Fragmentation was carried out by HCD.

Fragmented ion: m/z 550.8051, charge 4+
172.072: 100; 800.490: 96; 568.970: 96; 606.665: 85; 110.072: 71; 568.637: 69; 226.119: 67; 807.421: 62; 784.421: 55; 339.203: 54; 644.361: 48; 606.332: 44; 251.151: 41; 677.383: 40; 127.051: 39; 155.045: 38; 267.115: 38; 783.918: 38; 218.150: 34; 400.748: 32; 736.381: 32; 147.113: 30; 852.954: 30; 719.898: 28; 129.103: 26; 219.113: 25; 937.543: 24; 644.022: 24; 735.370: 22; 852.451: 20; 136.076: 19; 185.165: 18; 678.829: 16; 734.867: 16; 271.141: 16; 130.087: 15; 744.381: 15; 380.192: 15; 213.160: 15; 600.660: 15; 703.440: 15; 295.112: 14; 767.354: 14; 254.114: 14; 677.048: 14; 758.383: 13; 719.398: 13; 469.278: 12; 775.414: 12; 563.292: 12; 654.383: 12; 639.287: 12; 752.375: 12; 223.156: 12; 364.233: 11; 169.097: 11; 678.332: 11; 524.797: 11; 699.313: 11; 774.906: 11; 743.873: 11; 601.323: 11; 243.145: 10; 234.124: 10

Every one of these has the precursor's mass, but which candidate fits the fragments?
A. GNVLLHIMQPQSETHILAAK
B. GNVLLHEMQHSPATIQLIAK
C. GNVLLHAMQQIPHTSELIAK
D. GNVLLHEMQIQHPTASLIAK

D
Matching the b and y ions to the spectrum gives 11 for A, 12 for B, 10 for C and 16 for D.

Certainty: confident, 99%
Fragment assignments: y1 (147.113) | y2 (218.150) | y7 (703.440) | y8 (800.490) | y8^2 (400.748) | y9 (937.543) | y9^2 (469.278) | y13^2 (719.398) | y14^2 (783.918) | y15^2 (852.451) | y15^3 (568.637) | y16^3 (606.332) | y17^3 (644.022) | y18^3 (677.048) | b2 (172.072) | b3 (271.141) | y1-H2O (129.103) | y1-NH3 (130.087) | y10-NH3^2 (524.797) | y14-NH3^2 (775.414) | b2-NH3 (155.045) | b3-NH3 (254.114) | a3 (243.145) | int. VL-CO (185.165) | int. VL (213.160) | int. LH-CO (223.156) | int. LH (251.151) | int. LLH (364.233) | int. LHE (380.192) | immonium H (110.072) | y15^3+i (568.970) | y16^3+i (606.665) | y17^3+i (644.361) | y14^2+i (784.421) | y15^2+i (852.954)